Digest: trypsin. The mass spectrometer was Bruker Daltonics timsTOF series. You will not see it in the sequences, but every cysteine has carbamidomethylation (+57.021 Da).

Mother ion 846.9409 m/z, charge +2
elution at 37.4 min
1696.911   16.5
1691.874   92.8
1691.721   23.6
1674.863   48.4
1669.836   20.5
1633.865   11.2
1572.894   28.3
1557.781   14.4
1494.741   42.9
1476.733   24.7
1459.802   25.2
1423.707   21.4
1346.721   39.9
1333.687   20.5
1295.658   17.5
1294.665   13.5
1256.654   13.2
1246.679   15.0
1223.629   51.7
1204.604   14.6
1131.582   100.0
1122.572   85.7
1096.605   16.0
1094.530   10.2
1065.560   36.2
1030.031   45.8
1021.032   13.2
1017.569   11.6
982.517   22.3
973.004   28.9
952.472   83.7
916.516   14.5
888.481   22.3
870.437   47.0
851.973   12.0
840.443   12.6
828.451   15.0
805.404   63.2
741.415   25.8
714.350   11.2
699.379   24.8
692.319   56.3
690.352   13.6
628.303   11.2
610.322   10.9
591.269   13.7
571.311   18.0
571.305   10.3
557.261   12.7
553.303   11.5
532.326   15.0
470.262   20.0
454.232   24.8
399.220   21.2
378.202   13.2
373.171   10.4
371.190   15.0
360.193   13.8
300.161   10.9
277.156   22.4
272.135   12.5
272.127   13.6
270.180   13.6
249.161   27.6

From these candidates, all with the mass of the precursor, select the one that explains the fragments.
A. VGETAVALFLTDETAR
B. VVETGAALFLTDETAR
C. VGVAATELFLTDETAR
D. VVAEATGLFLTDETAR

Option D, VVAEATGLFLTDETAR.

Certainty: 99%
Assigned peaks: [(270.180, "b3"), (371.190, "int VAEA"), (373.171, "int AEAT"), (399.220, "b4"), (470.262, "b5"), (553.303, "b6-18"), (571.311, "b6"), (591.269, "y5"), (610.322, "b7-18"), (692.319, "y6"), (741.415, "b8"), (805.404, "y7"), (888.481, "b9"), (952.472, "y8"), (1065.560, "y9"), (1122.572, "y10"), (1223.629, "y11"), (1294.665, "y12"), (1295.658, "y12 isotope"), (1423.707, "y13"), (1476.733, "y14-18"), (1494.741, "y14")]